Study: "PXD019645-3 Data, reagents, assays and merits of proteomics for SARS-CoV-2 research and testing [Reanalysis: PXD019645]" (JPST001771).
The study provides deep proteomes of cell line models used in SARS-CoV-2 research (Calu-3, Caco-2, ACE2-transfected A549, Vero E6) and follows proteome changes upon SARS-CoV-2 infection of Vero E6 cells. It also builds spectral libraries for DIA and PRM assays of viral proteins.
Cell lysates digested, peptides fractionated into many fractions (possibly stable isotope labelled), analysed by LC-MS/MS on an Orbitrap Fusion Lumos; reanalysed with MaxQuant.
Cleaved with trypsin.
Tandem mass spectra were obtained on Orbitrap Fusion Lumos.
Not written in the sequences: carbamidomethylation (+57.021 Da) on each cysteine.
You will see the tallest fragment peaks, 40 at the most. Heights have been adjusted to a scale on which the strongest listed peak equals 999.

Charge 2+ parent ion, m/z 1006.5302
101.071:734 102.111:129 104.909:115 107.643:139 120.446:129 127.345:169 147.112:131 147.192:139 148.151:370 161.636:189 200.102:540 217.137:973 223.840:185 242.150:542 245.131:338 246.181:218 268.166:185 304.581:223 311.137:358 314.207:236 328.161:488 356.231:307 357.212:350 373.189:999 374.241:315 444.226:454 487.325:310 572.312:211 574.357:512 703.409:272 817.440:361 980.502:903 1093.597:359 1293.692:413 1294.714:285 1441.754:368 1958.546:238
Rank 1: MLQAQFSLLYNESLQVK (almost certain, 99%)
Molecular formula: C91H146N22O27S
Share of listed intensity explained: 74%
Bonds covered: 13 of 16
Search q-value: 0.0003
Ions assigned:
101.071 734 imm(Q)
102.111 129 none
104.909 115 none
107.643 139 none
120.446 129 none
127.345 169 none
147.112 131 y1
147.192 139 none
148.151 370 none
161.636 189 none
200.102 540 internal-QA
217.137 973 a2
223.840 185 none
242.150 542 internal-LQ
245.131 338 b2
246.181 218 y2
268.166 185 none
304.581 223 none
311.137 358 none
314.207 236 internal-SLL
328.161 488 internal-QAQ
356.231 307 y3-18
357.212 350 y3-17
373.189 999 b3
374.241 315 y3
444.226 454 b4
487.325 310 y4
572.312 211 none
574.357 512 y5
703.409 272 y6
817.440 361 y7
980.502 903 y8
1093.597 359 y9
1293.692 413 y11
1294.714 285 none
1441.754 368 none
1958.546 238 none